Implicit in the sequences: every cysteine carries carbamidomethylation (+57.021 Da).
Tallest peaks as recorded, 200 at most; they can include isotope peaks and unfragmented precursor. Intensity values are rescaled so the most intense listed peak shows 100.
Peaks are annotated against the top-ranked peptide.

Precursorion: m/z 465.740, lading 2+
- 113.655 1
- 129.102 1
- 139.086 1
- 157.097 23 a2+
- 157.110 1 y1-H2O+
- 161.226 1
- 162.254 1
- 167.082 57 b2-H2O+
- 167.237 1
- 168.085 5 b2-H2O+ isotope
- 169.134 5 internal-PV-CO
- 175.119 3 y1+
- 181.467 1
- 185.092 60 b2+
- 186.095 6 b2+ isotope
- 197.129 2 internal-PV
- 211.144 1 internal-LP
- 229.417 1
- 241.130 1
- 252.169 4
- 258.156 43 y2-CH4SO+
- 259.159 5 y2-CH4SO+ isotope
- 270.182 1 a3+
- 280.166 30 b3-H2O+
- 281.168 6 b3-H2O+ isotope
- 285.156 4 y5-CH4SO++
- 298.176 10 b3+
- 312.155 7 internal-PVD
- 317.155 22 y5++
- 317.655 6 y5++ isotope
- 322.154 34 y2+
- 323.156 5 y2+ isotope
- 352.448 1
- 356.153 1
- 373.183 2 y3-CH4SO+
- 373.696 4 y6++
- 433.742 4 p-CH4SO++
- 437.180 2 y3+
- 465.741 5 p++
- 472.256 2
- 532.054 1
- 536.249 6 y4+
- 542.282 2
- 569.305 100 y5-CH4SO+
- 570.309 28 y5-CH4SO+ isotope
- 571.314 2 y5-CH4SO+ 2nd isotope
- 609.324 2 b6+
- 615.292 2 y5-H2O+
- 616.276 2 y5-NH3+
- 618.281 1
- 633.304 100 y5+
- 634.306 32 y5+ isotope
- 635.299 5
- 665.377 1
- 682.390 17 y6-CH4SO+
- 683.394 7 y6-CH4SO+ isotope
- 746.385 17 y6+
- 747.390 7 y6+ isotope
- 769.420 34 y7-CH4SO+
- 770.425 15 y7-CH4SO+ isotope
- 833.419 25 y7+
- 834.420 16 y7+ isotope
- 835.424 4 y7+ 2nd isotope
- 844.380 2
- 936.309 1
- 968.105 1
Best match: PSLPVDM(ox)R 99%
Modified residues: oxidation on M7
Share of listed intensity explained: 96%
Source protein: Carboxypeptidase A5 (CPA5, Q8WXQ8)
Residues: 76-83
Taxon: Homo sapiens
Observed mass: 929.465 Da

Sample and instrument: Species of origin: Homo sapiens. Enzymatic digestion was performed using trypsin. Fragmented using HCD.